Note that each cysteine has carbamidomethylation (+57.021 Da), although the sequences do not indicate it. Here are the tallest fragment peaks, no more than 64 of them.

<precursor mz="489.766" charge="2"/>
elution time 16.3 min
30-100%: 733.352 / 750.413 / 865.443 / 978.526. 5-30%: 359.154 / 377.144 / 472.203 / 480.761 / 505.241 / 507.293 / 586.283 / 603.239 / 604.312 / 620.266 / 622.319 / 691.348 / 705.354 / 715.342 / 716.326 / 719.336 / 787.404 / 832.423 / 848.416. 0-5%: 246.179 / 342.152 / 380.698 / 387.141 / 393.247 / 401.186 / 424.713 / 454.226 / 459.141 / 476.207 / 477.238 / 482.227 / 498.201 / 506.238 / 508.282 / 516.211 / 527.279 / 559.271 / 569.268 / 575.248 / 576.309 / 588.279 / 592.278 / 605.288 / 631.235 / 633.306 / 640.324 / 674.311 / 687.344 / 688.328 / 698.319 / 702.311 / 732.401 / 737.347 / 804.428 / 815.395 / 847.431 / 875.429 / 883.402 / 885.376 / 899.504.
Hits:
1. LDKDNFVK	almost certain, 99%
Elemental formula: C44H71N11O14; Bonds covered: 7 of 7; Source protein: Uncharacterized protein (SAMN05444388_11124, A0A1M5T826); Location: 154-161; Neutral mass: 977.517 Da
Peak identities:
ion	m/z
y2	246.179
int. DKD	359.154
int. DNF	377.144
y3	393.247
y7-NH3++	424.713
b4-H2O	454.226
prec-H2O++	480.761
int. KDNF	505.241
y4	507.293
b5	586.283
y5-H2O	604.312
y5-NH3	605.288
y5	622.319
a6	705.354
b6-H2O	715.342
b6-NH3	716.326
y6-H2O	732.401
b6	733.352
y6	750.413
a7	804.428
b7-NH3	815.395
b7	832.423
y7-H2O	847.431
y7-NH3	848.416
y7	865.443
prec	978.526

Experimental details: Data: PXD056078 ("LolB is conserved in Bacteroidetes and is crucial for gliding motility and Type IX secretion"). The specimen is from Flavobacterium johnsoniae. Proteins were proteolysed with trypsin. Data acquired on timsTOF Pro.